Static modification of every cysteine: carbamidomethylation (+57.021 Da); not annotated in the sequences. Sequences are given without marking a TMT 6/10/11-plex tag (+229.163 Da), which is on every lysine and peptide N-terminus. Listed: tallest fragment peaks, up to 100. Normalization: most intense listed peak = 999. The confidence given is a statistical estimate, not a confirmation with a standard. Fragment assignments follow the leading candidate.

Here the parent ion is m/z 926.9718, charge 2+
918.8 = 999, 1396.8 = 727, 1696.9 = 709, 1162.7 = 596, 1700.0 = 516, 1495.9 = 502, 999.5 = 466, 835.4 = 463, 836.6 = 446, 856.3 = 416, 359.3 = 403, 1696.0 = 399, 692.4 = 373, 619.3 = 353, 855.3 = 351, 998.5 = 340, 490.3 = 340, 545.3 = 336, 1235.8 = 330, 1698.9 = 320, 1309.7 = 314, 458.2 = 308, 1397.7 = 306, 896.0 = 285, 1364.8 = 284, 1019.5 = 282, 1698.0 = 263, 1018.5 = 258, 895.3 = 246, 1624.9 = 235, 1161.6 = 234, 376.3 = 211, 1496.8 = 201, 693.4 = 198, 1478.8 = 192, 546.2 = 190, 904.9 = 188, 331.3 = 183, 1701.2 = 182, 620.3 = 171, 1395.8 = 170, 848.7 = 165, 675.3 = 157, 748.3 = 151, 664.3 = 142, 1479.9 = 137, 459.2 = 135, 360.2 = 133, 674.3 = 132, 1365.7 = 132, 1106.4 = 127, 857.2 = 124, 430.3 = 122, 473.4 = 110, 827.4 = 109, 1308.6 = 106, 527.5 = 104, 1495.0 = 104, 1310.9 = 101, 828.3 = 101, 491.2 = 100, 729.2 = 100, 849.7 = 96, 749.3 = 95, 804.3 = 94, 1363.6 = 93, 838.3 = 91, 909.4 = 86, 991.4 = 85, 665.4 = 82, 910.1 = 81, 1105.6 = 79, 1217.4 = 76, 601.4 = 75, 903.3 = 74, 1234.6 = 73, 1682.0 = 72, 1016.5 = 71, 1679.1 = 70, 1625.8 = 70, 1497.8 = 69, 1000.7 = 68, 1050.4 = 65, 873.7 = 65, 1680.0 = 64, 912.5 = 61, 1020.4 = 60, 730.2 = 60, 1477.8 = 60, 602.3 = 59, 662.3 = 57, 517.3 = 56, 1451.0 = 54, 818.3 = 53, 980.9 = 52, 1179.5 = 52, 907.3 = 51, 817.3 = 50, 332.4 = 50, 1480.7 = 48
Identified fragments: 376.3 y1+ | 490.3 y2+ | 619.3 y3+ | 748.3 y4+ | 835.4 y5+ | 998.5 y6+ | 1161.6 y7+ | 1308.6 y8+ | 359.3 b1+ | 458.2 b2+ | 545.3 b3+ | 692.4 b4+ | 855.3 b5+ | 1018.5 b6+ | 1105.6 b7+ | 1234.6 b8+ | 1363.6 b9+ | 601.4 y3-H2O+ | 817.3 y5-H2O+ | 818.3 y5-NH3+ | 674.3 b4-H2O+ | 331.3 a1+ | 430.3 a2+ | 517.3 a3+ | 664.3 a4+ | 827.4 a5+ | 360.2 b1+ M+1 | 491.2 y2+ M+1 | 620.3 y3+ M+1 | 693.4 b4+ M+1 | 749.3 y4+ M+1
Rank 1: EVSFYYSEENK
Confidence: 99%
Next best: -
Mods: only the fixed ones | Elemental formula: C79[13C]8H127N15[15N]2O27 | Precursor error: -0.3 ppm | Matched intensity: 31% | Bonds covered: 10 of 10 | Organism: Homo sapiens | Measured neutral mass: 1851.929 Da | Stretches of unproven order: none

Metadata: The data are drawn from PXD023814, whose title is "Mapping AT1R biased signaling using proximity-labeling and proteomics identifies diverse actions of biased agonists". The analysed material came from Homo sapiens. The study maps proteins near the angiotensin II type 1 receptor (AT1R) after stimulation with six ligands of different bias (full agonist, partial agonist, G protein-biased and beta-arrestin-biased agonists) at 90 s, 10 min and 60 min, using APEX peroxidase proximity labeling in receptor-overexpressing cells. Biotinylated proteins were enriched and quantified by multiplexed TMT proteomics, with four independent experiments per time point. Sample details: material: cells (streptavidin-enriched proximity-labeled proteins); genotype: doxycycline-inducible AT1R-APEX overexpression; extract: biotin-streptavidin enrichment; method: TMT multiplexed labeling, Orbitrap. The digesting enzyme was trypsin. Fragmentation | CID. Expect fragment mass errors of up to 0.5 m/z.